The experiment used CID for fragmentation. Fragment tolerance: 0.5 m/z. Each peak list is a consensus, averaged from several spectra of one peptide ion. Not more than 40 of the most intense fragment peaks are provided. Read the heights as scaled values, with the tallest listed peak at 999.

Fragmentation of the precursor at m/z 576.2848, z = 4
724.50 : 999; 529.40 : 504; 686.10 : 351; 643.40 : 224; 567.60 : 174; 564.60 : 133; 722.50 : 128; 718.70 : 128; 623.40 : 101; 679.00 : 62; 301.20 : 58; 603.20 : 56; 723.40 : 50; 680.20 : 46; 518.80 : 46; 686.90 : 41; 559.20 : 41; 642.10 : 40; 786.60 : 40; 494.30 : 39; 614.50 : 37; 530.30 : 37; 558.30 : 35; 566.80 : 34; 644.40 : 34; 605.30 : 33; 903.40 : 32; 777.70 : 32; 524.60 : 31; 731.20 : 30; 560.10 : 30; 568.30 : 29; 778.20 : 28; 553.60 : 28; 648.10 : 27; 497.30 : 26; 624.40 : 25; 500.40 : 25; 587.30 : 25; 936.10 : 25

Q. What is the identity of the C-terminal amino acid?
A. Lysine [K].

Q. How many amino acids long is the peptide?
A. Residue count: 20.

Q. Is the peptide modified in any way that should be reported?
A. No.

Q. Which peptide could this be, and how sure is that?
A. MDDQLKQSALDFHEFPVPGK
Chance of being right: 99%

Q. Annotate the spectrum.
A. 301.20 y3; 497.30 y5; 529.40 y9^2; 567.60 y15^3; 603.20 b5; 623.40 b11^2; 643.40 y11^2; 679.00 y12^2; 686.10 y18^3; 718.70 y19-18^3 or y19-17^3; 722.50 y13^2; 724.50 y19^3; 731.20 b6; 786.60 y14^2; 903.40 b15^2

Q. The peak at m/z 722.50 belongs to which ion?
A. The ion y13^2 accounts for m/z 722.50: the last 13 residues (SALDFHEFPVPGK), charge 2+.

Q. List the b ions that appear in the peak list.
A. b5, b6, b11 and b15.

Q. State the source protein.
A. NADP-dependent malic enzyme (maeB, P76558), residues 1 to 20.